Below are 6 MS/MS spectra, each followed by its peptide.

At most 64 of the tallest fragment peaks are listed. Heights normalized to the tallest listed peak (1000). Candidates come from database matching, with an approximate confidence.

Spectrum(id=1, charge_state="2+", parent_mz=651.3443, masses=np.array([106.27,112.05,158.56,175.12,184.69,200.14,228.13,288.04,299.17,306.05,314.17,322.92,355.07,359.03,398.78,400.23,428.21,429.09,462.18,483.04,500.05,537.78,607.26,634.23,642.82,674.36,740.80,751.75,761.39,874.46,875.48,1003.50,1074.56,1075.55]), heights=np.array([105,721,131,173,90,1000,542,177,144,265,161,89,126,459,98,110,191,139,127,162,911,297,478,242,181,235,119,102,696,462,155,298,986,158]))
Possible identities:
  NIAELSGGEKQR 0.99
Share of listed intensity explained: 52%
Observed mass: 1300.674 Da
Peaks accounted for:
175.12,y1
674.36,y6
761.39,y7
874.46,y8
1003.50,y9
1074.56,y10
537.78,y10 2+
228.13,b2
299.17,b3
428.21,b4
200.14,a2
642.82,p-NH3 2+
314.17,internal IAE

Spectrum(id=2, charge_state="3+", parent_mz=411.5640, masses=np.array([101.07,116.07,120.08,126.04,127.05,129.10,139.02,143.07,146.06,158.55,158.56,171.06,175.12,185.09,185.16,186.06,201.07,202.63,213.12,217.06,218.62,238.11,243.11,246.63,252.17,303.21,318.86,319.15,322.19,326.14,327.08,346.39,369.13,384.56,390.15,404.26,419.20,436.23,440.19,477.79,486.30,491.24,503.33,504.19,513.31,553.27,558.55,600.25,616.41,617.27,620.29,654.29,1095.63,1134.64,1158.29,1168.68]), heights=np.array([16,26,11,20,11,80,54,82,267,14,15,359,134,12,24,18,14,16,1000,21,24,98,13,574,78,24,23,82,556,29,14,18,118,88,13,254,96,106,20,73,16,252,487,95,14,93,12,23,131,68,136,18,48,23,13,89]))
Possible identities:
  M[+15.9949]NQNLLVTKR 0.99
Share of listed intensity explained: 26%
Observed mass: 1231.670 Da
Peaks accounted for:
175.12,y1
303.21,y2
404.26,y3
202.63,y3 2+
503.33,y4
252.17,y4 2+
616.41,y5
486.30,y8 2+
390.15,b3
504.19,b4
617.27,b5
477.79,y8-NH3 2+
326.14,b3-CH4SO
440.19,b4-CH4SO
553.27,b5-CH4SO
600.25,b5-NH3
101.07,immonium Q

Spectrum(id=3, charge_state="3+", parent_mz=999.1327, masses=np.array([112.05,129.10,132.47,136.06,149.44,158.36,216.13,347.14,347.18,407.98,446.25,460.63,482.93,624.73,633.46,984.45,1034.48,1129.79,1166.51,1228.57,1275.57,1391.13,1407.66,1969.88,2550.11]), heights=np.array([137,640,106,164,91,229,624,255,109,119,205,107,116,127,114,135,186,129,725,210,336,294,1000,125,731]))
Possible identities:
  SKMVAFSNYFFDTTQGHSQINGC[+57.0215]TVR 0.90
Share of listed intensity explained: 46%
Observed mass: 2994.376 Da
Peaks accounted for:
1034.48,y9
1228.57,y11
984.45,y17 2+
1166.51,y20 2+
2550.11,y22
1275.57,y22 2+
216.13,b2
347.18,b3
446.25,b4

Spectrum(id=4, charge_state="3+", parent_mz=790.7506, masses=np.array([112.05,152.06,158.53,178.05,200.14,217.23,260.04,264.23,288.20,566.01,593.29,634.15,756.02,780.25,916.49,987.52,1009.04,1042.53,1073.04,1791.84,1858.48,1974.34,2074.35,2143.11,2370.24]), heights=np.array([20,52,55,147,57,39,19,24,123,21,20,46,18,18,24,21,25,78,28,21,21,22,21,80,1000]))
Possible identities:
  NLQDSLRTQEVVAQEQKDLR 0.90
Share of listed intensity explained: 66%
Observed mass: 2369.230 Da
Peaks accounted for:
288.20,y2
916.49,y7
987.52,y8
2143.11,y18
593.29,b10 2+
200.14,a2
2370.24,p

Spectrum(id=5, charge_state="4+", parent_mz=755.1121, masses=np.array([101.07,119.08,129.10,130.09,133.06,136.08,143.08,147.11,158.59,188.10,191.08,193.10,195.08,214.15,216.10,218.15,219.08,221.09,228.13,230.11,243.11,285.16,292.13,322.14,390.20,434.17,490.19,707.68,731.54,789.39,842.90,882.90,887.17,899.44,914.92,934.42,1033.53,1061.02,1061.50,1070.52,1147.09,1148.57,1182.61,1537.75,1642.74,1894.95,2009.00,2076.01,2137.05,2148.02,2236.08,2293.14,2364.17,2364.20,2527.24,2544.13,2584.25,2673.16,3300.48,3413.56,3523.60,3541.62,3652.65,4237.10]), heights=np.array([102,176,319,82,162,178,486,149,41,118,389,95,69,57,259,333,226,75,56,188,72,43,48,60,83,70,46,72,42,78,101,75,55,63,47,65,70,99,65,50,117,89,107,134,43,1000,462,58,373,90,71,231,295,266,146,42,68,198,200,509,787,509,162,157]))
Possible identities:
  SMNTGYAGVQNPLFFKENTHMLFGDAK 0.99
Share of listed intensity explained: 54%
Observed mass: 3016.419 Da
Peaks accounted for:
147.11,y1
218.15,y2
390.20,y4
1537.75,y13
842.90,y14 2+
899.44,y15 2+
1894.95,y16
2009.00,y17
2137.05,y18
2293.14,y20
1147.09,y20 2+
2364.17,y21
1182.61,y21 2+
2527.24,y22
2584.25,y23
219.08,b2
434.17,b4
129.10,y1-H2O
130.09,y1-NH3
934.42,b17-NH3 2+
191.08,a2
188.10,internal NT-CO
193.10,internal GY-CO
216.10,internal NT
221.09,internal GY
228.13,internal VQ
243.11,internal QN
285.16,internal GVQ
292.13,internal GYA
322.14,internal TGY
101.07,immonium Q
136.08,immonium Y

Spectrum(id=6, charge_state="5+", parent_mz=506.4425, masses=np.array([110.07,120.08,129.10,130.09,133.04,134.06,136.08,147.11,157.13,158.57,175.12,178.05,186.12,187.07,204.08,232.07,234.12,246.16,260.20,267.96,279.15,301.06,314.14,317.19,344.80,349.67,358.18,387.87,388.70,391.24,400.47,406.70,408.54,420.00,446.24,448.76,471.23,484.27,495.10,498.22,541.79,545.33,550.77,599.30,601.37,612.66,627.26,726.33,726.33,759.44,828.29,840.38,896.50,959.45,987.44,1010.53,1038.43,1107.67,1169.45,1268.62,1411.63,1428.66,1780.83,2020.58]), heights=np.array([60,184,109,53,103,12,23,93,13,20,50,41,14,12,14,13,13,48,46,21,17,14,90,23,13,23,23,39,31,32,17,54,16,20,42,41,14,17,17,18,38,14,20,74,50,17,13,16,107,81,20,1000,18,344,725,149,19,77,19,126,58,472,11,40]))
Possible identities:
  M[+15.9949]RGHEVNFIC[+57.0215]ADDAHGTPIMLK 0.99
Share of listed intensity explained: 80%
Observed mass: 2527.176 Da
Peaks accounted for:
147.11,y1
260.20,y2
391.24,y3
601.37,y5
759.44,y7
896.50,y8
448.76,y8 2+
484.27,y9 2+
541.79,y10 2+
599.30,y11 2+
1268.62,y12
1428.66,y13
498.22,b4
627.26,b5
314.14,b5 2+
726.33,b6
840.38,b7
987.44,b8
550.77,b9 2+
129.10,y1-H2O
130.09,y1-NH3
1411.63,y13-NH3
959.45,a8
187.07,internal AD
204.08,internal C[+57.0215]A-CO
232.07,internal C[+57.0215]A
110.07,immonium H
120.08,immonium F
133.04,immonium C(cam)

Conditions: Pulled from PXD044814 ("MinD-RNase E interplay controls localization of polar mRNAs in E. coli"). Sample from Escherichia coli. Digest: trypsin. For these measurements the instrument was Q Exactive Plus. Multiply charged fragments may be listed at their singly charged m/z, since the data were charge-deconvoluted.